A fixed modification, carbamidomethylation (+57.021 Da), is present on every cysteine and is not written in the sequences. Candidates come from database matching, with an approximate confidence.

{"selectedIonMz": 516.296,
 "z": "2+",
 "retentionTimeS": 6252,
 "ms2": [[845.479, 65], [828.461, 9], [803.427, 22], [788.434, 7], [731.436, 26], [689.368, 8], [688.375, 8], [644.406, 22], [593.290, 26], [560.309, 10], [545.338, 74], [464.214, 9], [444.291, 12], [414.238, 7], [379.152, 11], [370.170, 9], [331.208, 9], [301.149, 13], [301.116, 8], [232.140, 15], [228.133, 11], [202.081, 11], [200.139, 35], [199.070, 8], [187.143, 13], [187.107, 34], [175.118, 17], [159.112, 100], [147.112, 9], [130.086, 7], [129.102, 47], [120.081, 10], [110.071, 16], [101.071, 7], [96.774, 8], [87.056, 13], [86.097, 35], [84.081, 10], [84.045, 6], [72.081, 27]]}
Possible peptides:
#1 SVNSVTLVGR, probability 0.99
PTMs: none
Elemental formula: C43H78N14O15
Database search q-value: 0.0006
Order not fixed by the main ion series: S1-V2
Marked peaks: 175.118 -> y1, 232.140 -> y2, 331.208 -> y3, 444.291 -> y4, 545.338 -> y5, 644.406 -> y6, 731.436 -> y7, 845.479 -> y8, 187.107 -> b2, 301.149 -> b3, 828.461 -> y8-NH3, 414.238 -> y8-H2O^2, 370.170 -> b4-H2O, 159.112 -> a2, 202.081 -> int NS, 72.081 -> imm(V), 86.097 -> imm(L/I), 87.056 -> imm(N)

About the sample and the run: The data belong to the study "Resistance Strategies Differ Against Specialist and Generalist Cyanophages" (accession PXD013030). Sample conditions: organism: Synechococcus; treatment: cyanophage infection. Cleavage enzyme: trypsin. The instrument in this experiment was Q Exactive; ions were fragmented by HCD.